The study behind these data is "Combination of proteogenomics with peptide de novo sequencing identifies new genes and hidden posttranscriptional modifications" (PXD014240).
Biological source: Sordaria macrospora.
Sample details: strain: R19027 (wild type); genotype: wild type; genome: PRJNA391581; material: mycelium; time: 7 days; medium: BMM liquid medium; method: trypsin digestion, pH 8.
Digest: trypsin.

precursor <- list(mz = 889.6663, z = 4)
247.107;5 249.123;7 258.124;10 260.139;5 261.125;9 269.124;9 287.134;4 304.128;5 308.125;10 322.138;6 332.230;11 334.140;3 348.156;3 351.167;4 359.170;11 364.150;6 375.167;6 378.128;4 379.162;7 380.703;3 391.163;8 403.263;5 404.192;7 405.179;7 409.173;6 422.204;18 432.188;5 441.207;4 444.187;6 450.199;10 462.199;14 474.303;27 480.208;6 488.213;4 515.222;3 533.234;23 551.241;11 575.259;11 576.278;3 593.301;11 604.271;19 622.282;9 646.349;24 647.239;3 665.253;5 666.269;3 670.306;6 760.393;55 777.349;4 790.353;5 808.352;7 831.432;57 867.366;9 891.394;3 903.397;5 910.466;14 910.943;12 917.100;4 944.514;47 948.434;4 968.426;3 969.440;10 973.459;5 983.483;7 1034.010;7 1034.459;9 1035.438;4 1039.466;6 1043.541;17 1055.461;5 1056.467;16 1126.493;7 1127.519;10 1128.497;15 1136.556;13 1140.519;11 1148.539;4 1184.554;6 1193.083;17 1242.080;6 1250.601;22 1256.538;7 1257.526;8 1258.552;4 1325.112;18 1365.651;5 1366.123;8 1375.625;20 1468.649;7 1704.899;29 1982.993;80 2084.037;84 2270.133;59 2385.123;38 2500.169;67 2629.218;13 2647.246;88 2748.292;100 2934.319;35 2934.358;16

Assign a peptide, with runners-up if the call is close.
AASGYTAWTFDDWTYDNLRDYVLANGDAAGKK
Match probability: 99%

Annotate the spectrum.
332.23 y3 +GKK, 403.26 y4 +A, 474.30 y5 +A, 646.35 y7 +GD, 760.39 y8 +N, 380.70 y8 2+, 831.43 y9 +A, 944.51 y10 +L, 1704.90 y16, 910.47 y17 2+ +D, 1982.99 y18 +Y, 2084.04 y19 +T, 2270.13 y20 +W, 2385.12 y21 +D, 1193.08 y21 2+, 2500.17 y22 +D, 1250.60 y22 2+, 2647.25 y23 +F, 2748.29 y24 +T, 2934.36 y25 +W, 287.13 b4, 450.20 b5 +Y, 551.24 b6 +T, 622.28 b7 +A, 808.35 b8 +W, 1056.47 b10 +TF, 983.48 y18-NH3 2+, 1034.01 y19-NH3 2+, 1184.55 y21-NH3 2+, 1242.08 y22-NH3 2+, 2629.22 y23-H2O, 1365.65 y24-H2O 2+, 1366.12 y24-NH3 2+, 269.12 b4-H2O, 432.19 b5-H2O, 533.23 b6-H2O, 604.27 b7-H2O, 790.35 b8-H2O, 891.39 b9-H2O, 422.20 a5, 249.12 TF internal, 258.12 AW internal, 304.13 GYT-H2O internal, 308.13 SGY internal, 322.14 GYT internal, 359.17 TAW internal, 364.15 TFD internal, 378.13 FDD internal, 379.16 ASGY internal, 409.17 SGYT internal